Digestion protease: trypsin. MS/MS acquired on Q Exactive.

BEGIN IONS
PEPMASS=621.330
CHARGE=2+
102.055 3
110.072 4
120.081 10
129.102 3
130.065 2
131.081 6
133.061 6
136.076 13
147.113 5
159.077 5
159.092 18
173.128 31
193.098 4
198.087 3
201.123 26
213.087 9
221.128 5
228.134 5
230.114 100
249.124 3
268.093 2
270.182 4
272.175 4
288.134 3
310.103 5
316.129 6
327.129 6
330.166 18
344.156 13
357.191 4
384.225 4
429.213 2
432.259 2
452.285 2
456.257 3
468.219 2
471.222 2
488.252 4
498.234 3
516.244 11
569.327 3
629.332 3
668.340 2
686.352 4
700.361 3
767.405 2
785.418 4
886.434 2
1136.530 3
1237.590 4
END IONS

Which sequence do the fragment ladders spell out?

Since the precursor at m/z 621.330 has charge 2+, its neutral mass is 1240.645 Da.

y series | from C-terminus | start H2O + H+ (19.018):
y1 133.061: +114.043 = N
y2 230.114: +97.053 = P
y3 344.156: +114.042 = N
Whole peptide (MH+) minus the last y ion: 897.50 = an open gap

b series (read from the N-terminus; start 1.007, a proton):
b2 201.123: +200.116 = a gap that may be L/I + S, or T + V (this step gives no order)
b3 330.166: +129.043 = E
b4 516.244: +186.078 = W
b5 629.332: +113.088 = L/I
b6 686.352: +57.020 = G
b7 785.418: +99.066 = V

From b 785.418, y 344.156 and the neutral mass: 113.09 = L/I

The steps fix [200.116 Da]EWLGVLNPN, where a mass stands for residues that they leave open. Read L as L or I.

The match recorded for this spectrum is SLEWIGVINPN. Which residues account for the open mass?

200.116 Da is SL, whose residues add up to 200.116.
Calculated mass 1240.645 Da; observed 1240.645 Da.

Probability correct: 0.99
Explained peaks: E immonium = 102.055; y1 = 133.061; W immonium = 159.092; a2 = 173.128; b2 = 201.123; y2-NH3 = 213.087; IN internal = 228.134; y2 = 230.114; IGV internal = 270.182; EW-CO internal = 288.134; EW internal = 316.129; y3-NH3 = 327.129; b3 = 330.166; y3 = 344.156; WIG internal = 357.191; GVIN internal = 384.225; LEW internal = 429.213; WIGV internal = 456.257; a4 = 488.252; b4-H2O = 498.234; b4 = 516.244; b5 = 629.332; b6-H2O = 668.340; b6 = 686.352; b7-H2O = 767.405; b7 = 785.418